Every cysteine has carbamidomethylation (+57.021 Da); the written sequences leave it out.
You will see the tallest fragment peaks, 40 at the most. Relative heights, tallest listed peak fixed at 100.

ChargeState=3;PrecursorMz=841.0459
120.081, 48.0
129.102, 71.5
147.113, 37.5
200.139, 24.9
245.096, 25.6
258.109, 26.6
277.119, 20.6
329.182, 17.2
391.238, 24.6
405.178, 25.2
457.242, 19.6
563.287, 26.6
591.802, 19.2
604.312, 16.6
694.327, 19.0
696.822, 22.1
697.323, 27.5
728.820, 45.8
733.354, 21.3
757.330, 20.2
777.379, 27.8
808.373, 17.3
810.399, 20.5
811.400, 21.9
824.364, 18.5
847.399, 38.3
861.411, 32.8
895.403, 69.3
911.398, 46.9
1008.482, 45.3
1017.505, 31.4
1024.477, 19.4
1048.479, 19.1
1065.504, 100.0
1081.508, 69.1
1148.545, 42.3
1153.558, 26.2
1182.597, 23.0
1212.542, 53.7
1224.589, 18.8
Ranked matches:
#1 AKEQFEQFGPM(+15.99)MGLSNM(+15.99)GDMIK	95%
Precursor mass error: +0.1 ppm
Matched intensity: 80%
Precursor neutral mass: 2520.116 Da
Peak assignments: 120.081 imm F | 129.102 y_1-H2O | 147.113 y_1 | 200.139 b_2 | 245.096 PM(+15.99) internal | 258.109 EQ internal | 277.119 FE internal | 329.182 b_3 | 391.238 y_3 | 405.178 EQF internal | 457.242 b_4 | 563.287 y_5 | 604.312 b_5 | 696.822 y_13-CH4SO(2+) | 697.323 y_13-CH4SO(2+) isotope | 728.820 y_13(2+) | 733.354 b_6 | 757.330 y_14(2+) | 824.364 y_7 | 847.399 y_8-CH4SO | 861.411 b_7 | 911.398 y_8 | 1008.482 b_8 | 1017.505 y_10-CH4SO | 1024.477 y_9 | 1048.479 b_9-NH3 | 1065.504 b_9 | 1081.508 y_10 | 1148.545 y_11-CH4SO | 1212.542 y_11

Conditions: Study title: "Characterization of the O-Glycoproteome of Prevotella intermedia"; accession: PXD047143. The sample comes from Prevotella intermedia ATCC 25611 = DSM 20706. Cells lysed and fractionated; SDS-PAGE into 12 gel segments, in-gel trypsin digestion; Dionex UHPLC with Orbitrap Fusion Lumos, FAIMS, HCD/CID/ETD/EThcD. Sample conditions: strain: ATCC 25611. Protease for the digest: trypsin. Measured on Orbitrap Fusion Lumos.